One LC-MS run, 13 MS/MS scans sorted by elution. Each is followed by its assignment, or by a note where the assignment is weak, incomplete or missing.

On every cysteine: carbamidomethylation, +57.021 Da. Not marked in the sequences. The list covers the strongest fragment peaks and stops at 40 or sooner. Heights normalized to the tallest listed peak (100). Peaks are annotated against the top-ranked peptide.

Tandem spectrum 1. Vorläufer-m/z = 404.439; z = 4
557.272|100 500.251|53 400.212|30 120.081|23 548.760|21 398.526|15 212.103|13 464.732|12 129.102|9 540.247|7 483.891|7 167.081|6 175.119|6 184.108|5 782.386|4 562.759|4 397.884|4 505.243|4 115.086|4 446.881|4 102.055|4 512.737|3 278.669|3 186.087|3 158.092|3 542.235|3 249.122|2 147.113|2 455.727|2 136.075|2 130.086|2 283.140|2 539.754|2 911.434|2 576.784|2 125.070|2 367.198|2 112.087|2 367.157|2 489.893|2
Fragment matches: {"120.081": "Imm-F", "129.102": "y1-H2O", "446.881": "y12³⁺", "102.055": "Imm-E", "512.737": "y9²⁺", "249.122": "a2", "147.113": "y1", "136.075": "Imm-Y", "130.086": "y1-NH3", "576.784": "y10²⁺", "367.198": "y3", "112.087": "Imm-R-NH3", "489.893": "y13³⁺"}
Candidate peptides:
1. FEADKAEREGDYGK: 90%
Molecular formula: C69H103N19O26; Residues whose order the peaks leave open: A3-D4, A6-D11, Y12-G13

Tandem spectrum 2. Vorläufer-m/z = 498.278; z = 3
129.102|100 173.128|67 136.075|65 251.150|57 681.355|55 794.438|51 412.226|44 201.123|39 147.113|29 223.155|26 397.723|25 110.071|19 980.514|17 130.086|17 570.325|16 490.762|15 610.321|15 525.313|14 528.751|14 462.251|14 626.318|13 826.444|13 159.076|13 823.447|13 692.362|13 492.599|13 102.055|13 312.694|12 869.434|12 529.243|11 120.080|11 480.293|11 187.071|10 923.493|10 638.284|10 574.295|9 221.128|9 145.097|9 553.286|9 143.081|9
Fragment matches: {"129.102": "y1-H2O", "147.113": "y1", "110.071": "Imm-H", "980.514": "y9", "130.086": "y1-NH3", "570.325": "b6", "490.762": "y9²⁺", "525.313": "y4", "462.251": "y8²⁺", "626.318": "y12²⁺", "826.444": "y7", "492.599": "precursor-NH3³⁺", "102.055": "Imm-E", "312.694": "y5²⁺", "869.434": "b9", "923.493": "y8", "553.286": "b11²⁺"}
Candidate peptides:
1. KLAAEGPSDVHLQK: 99%
Molecular formula: C65H109N19O21; Residues whose order the peaks leave open: K1-L2, A3-E5, S8-D9, L12-Q13

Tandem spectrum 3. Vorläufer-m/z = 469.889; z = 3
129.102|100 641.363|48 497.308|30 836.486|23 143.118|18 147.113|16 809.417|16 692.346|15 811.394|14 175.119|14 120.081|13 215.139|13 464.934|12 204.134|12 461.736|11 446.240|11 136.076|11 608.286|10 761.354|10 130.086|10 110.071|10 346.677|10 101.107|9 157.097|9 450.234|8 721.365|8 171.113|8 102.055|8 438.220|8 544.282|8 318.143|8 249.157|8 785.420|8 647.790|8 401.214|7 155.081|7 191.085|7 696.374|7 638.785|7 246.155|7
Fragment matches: {"175.119": "y1", "215.139": "a2", "761.354": "y6", "101.107": "Imm-K", "102.055": "Imm-E", "647.790": "y10²⁺", "638.785": "y10-H2O²⁺", "246.155": "y2"}
Candidate peptides:
1. LEEM(ox)KAEWEAR: 90%
Molecular formula: C60H94N16O21S; Residues whose order the peaks leave open: E2-K5, A6-E9

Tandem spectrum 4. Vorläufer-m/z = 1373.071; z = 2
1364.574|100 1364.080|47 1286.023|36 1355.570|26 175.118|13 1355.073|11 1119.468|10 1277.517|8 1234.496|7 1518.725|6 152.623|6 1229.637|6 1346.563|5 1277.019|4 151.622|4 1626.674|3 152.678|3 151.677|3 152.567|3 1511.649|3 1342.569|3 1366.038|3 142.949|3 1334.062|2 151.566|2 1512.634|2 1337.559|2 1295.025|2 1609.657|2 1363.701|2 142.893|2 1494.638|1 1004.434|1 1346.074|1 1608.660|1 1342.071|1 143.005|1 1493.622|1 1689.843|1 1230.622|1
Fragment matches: {"1364.574": "precursor-NH3²⁺", "1364.080": "precursor-H2O²⁺", "1286.023": "b22²⁺", "175.118": "y1", "1119.468": "b9", "1277.517": "b22-NH3²⁺", "1234.496": "b10", "1277.019": "b22-H2O²⁺", "1626.674": "y14", "1511.649": "y13", "1609.657": "y14-NH3", "1494.638": "y13-NH3", "1004.434": "b8", "1608.660": "y14-H2O", "1493.622": "y13-H2O"}
Candidate peptides:
1. STENETWRDDSSNEENSGNRFDR: 60%
2. other: 40%

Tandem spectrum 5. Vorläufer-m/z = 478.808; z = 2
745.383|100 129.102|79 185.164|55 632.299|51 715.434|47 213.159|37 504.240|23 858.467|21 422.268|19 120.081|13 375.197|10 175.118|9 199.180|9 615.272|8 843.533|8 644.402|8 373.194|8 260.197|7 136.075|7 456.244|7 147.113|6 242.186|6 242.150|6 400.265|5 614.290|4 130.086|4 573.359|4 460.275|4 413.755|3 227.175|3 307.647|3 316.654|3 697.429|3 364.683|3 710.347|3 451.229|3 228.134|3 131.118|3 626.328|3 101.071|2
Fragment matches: {"129.102": "y1-H2O", "715.434": "y7", "422.268": "y8²⁺", "843.533": "y8", "644.402": "y6", "260.197": "y2", "147.113": "y1", "242.186": "b2", "130.086": "y1-NH3", "573.359": "y5", "460.275": "y4", "413.755": "y8-NH3²⁺", "697.429": "b7"}
Candidate peptides:
1. IKAALAELK: 99%
Molecular formula: C44H81N11O12; Residues whose order the peaks leave open: A6-E7
Probable co-eluting peptide: VLLQEAER (2+, m/z 479.27): y1 175.118, b2 213.159, y3 375.197, y4 504.240, y5 632.299, y6 745.383, y7 858.467

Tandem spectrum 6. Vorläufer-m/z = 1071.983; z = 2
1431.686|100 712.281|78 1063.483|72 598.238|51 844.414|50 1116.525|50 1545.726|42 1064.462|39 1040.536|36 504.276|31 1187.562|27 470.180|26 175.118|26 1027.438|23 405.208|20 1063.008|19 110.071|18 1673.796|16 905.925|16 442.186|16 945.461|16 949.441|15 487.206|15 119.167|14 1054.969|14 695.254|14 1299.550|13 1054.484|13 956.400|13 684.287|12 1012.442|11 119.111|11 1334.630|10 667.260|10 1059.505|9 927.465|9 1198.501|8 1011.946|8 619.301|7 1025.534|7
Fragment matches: {"1431.686": "y13", "712.281": "b6", "598.238": "b5", "844.414": "y7", "1116.525": "y10", "1545.726": "y14", "504.276": "y4", "1187.562": "y11", "470.180": "b4", "175.118": "y1", "1027.438": "b9", "405.208": "y3", "110.071": "Imm-H", "1673.796": "y15", "905.925": "y16²⁺", "442.186": "a4", "945.461": "y8", "949.441": "y17²⁺", "695.254": "b6-NH3", "1299.550": "b12", "956.400": "b8", "684.287": "a6", "1334.630": "y12", "1059.505": "y9", "1198.501": "b11", "619.301": "y5"}
Candidate peptides:
1. MNSHQNPFAGNTPQDVTER: 99%
Molecular formula: C88H135N29O32S; Residues whose order the peaks leave open: M1-N2, P13-Q14, T17-E18

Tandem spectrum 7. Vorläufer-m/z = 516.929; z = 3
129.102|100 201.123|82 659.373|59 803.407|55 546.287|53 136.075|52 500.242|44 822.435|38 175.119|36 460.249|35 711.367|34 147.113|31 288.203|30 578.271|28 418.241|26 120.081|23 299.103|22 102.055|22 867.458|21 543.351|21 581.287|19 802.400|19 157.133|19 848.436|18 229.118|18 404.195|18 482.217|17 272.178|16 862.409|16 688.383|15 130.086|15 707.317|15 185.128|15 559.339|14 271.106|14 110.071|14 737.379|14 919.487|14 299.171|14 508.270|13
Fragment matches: {"175.119": "y1", "578.271": "y5", "418.241": "y4", "120.081": "Imm-F", "102.055": "Imm-E", "707.317": "y6"}
Candidate peptides:
1. IPFKDVAAECGVSR: 90%
Molecular formula: C67H109N19O21S; Residues whose order the peaks leave open: I1-A8, G11-S13

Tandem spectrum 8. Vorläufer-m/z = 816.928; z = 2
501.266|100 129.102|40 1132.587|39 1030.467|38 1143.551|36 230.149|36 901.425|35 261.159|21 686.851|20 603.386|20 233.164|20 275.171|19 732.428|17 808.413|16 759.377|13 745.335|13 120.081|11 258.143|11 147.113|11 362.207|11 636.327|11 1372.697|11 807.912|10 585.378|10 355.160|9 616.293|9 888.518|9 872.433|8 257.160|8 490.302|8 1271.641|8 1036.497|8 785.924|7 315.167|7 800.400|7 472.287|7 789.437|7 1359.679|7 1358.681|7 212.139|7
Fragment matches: {"501.266": "y4", "129.102": "y1-H2O", "1132.587": "b10", "1030.467": "y9", "1143.551": "y10", "230.149": "int TK", "901.425": "y8", "261.159": "b2", "686.851": "y12²⁺", "603.386": "b5", "233.164": "a2", "275.171": "y2", "732.428": "b6", "808.413": "precursor-NH3²⁺", "745.335": "y6", "120.081": "Imm-F", "258.143": "y2-NH3", "147.113": "y1", "362.207": "b3", "636.327": "y11²⁺", "1372.697": "y12", "585.378": "b5-H2O", "355.160": "int PEQ", "616.293": "y5", "888.518": "b8", "257.160": "y2-H2O", "490.302": "b4", "1271.641": "y11", "472.287": "b4-H2O", "1359.679": "b12 M+1", "1358.681": "b12", "212.139": "int TK-H2O"}
Candidate peptides:
1. FLTKLEGVEDPEQK: 99%
Molecular formula: C73H117N17O25; Residues whose order the peaks leave open: F1-L2, G7-V8, P11-E12

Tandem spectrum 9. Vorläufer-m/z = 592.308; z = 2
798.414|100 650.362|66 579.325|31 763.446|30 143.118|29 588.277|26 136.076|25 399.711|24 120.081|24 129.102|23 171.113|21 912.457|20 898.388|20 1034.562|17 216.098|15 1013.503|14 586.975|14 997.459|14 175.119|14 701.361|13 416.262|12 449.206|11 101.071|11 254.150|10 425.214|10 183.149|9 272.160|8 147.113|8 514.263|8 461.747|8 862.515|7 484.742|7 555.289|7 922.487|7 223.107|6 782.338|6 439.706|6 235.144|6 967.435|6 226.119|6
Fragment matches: {"798.414": "y6", "143.118": "a2", "588.277": "y4", "136.076": "Imm-Y", "399.711": "y6²⁺", "171.113": "b2", "912.457": "y7", "216.098": "int TN", "1013.503": "y8", "175.119": "y1", "701.361": "y5", "254.150": "b3-H2O", "425.214": "y3", "272.160": "b3", "555.289": "y9-NH3²⁺"}
Candidate peptides:
1. GLTNPIYYSR: 99%
Molecular formula: C54H82N14O16; Residues whose order the peaks leave open: G1-L2, Y8-S9
Probable co-eluting peptide: QGDTVNKGDVIAYIQR (3+, m/z 592.98): y3 416.262, y4 579.325, y5 650.362, y6 763.446, y7 862.515, y9 1034.562

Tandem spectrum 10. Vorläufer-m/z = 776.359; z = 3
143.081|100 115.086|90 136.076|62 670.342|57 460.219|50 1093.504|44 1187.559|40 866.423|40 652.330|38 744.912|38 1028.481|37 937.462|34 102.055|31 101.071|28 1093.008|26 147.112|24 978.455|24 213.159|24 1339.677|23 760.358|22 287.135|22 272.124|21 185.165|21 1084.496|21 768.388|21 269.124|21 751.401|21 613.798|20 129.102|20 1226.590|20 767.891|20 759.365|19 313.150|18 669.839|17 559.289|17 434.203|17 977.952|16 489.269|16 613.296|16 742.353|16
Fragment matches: {"143.081": "b2", "115.086": "a2", "136.076": "Imm-Y", "1093.504": "y19²⁺ M+1", "1187.559": "y10", "866.423": "y7", "652.330": "y5", "1028.481": "y18²⁺", "937.462": "y8", "102.055": "Imm-E", "1093.008": "y19²⁺", "147.112": "y1", "978.455": "y17²⁺ M+1", "272.124": "b3", "1084.496": "y19-NH3²⁺", "751.401": "y6", "129.102": "y1-H2O", "977.952": "y17²⁺", "489.269": "y4"}
Candidate peptides:
1. AAETDDVTHTVSYADVYENVK: 99%
Molecular formula: C100H151N25O39; Residues whose order the peaks leave open: D5-V11, S12-Y13, E18-V20

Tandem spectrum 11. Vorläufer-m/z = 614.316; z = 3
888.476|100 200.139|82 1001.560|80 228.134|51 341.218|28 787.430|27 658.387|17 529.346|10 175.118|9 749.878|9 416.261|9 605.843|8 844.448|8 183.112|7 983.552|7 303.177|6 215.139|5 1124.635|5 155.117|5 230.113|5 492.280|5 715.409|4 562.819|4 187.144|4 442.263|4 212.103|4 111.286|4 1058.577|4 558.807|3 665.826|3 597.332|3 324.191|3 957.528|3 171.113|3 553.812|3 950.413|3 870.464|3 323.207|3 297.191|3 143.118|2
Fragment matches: {"175.118": "y1", "749.878": "y13²⁺", "230.113": "b3", "212.103": "b3-H2O", "665.826": "y11²⁺", "950.413": "y7"}
Candidate peptides:
1. AGTLPAGPLIDLCYSHR: 90%
Molecular formula: C81H129N23O24S; Residues whose order the peaks leave open: A1-T3, P5-A6, G7-I10, D11-H16
Probable co-eluting peptide: NLLTEEILQR (2+, m/z 614.85): b2 228.134, y2 303.177, b3 341.218, y3 416.261, b4 442.263, y4 529.346, y5 658.387, y6 787.430, y7 888.476, y8 1001.560

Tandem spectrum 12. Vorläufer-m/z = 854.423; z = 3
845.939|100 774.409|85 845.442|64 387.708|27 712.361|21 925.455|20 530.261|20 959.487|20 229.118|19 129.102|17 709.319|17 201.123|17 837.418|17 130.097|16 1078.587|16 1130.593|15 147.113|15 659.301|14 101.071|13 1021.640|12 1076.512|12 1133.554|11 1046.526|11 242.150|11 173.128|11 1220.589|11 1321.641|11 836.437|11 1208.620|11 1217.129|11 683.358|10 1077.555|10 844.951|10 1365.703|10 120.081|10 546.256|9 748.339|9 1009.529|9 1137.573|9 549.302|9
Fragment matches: {"774.409": "y8", "387.708": "y8²⁺", "712.361": "b7", "925.455": "y19²⁺", "959.487": "y10", "229.118": "b2", "201.123": "a2", "101.071": "Imm-Q", "1133.554": "y12", "1046.526": "y11", "1220.589": "y13", "1321.641": "y14", "120.081": "Imm-F", "549.302": "y5"}
Candidate peptides:
1. DLLQGNAPGVQFTSSSGQPGASSSLR: 90%
Molecular formula: C107H173N33O40; Residues whose order the peaks leave open: D1-L2, L3-A7, P8-F12, G17-Q18, P19-A21, S22-R26

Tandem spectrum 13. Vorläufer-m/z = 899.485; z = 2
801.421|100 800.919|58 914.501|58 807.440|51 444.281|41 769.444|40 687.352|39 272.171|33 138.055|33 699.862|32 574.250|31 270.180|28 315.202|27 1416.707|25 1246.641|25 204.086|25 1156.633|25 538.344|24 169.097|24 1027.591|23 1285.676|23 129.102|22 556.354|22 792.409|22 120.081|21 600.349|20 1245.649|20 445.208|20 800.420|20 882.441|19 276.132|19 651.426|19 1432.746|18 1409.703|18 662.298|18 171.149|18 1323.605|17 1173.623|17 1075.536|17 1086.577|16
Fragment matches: {"801.421": "b8", "129.102": "y1-H2O", "1086.577": "b11"}
Candidate peptides:
1. AVGELAYPATIAPPYHK: 50%
2. LVHSVDSSAKAIDLTNK: 10%
3. other: 40%
Different peptides fit this precursor.

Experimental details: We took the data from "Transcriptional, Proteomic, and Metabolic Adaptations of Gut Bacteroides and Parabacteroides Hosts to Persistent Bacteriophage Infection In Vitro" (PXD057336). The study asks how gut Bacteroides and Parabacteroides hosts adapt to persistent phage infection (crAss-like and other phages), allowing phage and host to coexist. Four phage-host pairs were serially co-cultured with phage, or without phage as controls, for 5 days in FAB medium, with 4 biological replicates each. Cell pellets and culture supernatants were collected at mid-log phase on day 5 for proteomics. The peptides come from proteins digested with trypsin. Spectra were acquired by HCD fragmentation; the instrument was Orbitrap Exploris 480.